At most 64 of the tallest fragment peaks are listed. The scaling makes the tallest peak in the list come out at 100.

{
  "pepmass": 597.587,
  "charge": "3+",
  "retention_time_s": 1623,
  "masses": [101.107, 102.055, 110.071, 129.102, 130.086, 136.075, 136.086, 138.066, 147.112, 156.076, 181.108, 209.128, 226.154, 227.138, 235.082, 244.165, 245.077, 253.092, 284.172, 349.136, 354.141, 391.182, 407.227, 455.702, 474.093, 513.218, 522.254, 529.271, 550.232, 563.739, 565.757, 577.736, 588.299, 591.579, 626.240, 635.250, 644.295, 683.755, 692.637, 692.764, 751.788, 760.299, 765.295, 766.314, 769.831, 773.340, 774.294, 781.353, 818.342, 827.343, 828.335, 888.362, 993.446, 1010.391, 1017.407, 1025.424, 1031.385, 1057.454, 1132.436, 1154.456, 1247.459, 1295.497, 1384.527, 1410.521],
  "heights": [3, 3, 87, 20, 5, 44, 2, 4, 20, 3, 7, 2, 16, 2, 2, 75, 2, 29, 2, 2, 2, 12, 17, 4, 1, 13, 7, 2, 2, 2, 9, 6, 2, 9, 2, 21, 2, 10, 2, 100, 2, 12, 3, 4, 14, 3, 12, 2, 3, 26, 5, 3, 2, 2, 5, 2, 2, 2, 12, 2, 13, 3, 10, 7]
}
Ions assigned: 147.112: y(1); 244.165: y(2); 407.227: y(3); 522.254: y(4); 1010.391: y(8); 769.831: y(13) 2+; 827.343: y(14) 2+; 253.092: b(2); 354.141: b(3); 781.353: b(7); 391.182: b(7) 2+; 455.702: b(8) 2+; 1025.424: b(9); 513.218: b(9) 2+; 1154.456: b(10); 577.736: b(10) 2+; 635.250: b(11) 2+; 1384.527: b(12); 692.764: b(12) 2+; 774.294: b(13) 2+; 129.102: y(1)-H2O; 130.086: y(1)-NH3; 226.154: y(2)-H2O; 227.138: y(2)-NH3; 818.342: y(14)-H2O 2+; 235.082: b(2)-H2O; 550.232: b(5)-NH3; 626.240: b(11)-H2O 2+; 683.755: b(12)-H2O 2+; 765.295: b(13)-H2O 2+; 591.579: precursor-H2O 3+; 245.077: internal DE; 101.107: K immonium; 102.055: E immonium; 110.071: H immonium; 136.075: Y immonium
What it could be:
* HDTGRVDEDEDDYPK, confident
Modified residues: none | Molecular formula: C73H107N21O32 | Share of listed intensity explained: 84% | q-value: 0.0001 | Order not shown by the fragments: G4-D7

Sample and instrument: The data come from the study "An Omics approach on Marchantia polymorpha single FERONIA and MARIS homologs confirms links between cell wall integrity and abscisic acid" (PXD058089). The analysed material came from Marchantia polymorpha. The sample: run type: fraction series; material: thallus with rhizoids; pooled conditions: Tak-1, Tak-2, Mpfer-1, Mpmri-1; extract: strong cation exchange fractionation; fraction: SCX fraction 7. Enzyme: trypsin. Acquired on Q Exactive Plus with HCD.